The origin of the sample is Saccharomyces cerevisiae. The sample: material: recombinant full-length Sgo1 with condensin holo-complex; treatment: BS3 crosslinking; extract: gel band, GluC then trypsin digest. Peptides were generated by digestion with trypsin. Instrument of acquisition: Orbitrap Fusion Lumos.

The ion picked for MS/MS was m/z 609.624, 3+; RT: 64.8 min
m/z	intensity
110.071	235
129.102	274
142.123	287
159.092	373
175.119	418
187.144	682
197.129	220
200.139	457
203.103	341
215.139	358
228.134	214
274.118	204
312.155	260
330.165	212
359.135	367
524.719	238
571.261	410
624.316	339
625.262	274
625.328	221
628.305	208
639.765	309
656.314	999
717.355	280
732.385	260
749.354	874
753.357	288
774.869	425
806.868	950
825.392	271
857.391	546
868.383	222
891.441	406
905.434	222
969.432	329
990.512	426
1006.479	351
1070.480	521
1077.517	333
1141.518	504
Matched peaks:
| m/z | ion |
|---|---|
| 159.092 | imm W |
| 175.119 | y1 |
| 187.144 | a2 |
| 197.129 | b2-H2O |
| 203.103 | int TT |
| 215.139 | b2 |
| 312.155 | b3-H2O |
| 330.165 | b3 |
| 359.135 | int DWG |
| 571.261 | y10^2 |
| 624.316 | y12-CH4SO^2 |
| 625.262 | y5 |
| 656.314 | y12^2 |
| 717.355 | y13-CH4SO^2 |
| 749.354 | y13^2 |
| 753.357 | y6 |
| 774.869 | y14-CH4SO^2 |
| 806.868 | y14^2 |
| 825.392 | y15-CH4SO^2 |
| 857.391 | y15^2 |
| 868.383 | y7 |
| 905.434 | y8-CH4SO |
| 969.432 | y8 |
| 1006.479 | y9-CH4SO |
| 1070.480 | y9 |
| 1077.517 | y10-CH4SO |
| 1141.518 | y10 |
Candidate peptides: {"LTDWGLATTDKTSM[+15.9949]DR": "almost certain"}
Modifications: oxidation on M14; Elemental formula: C76H123N21O29S; Theoretical neutral mass: 1825.8516 Da; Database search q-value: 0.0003; Protein's organism: Saccharomyces cerevisiae; Neutral mass: 1825.850 Da; Stretches of unproven order: G5-L6, T12-D15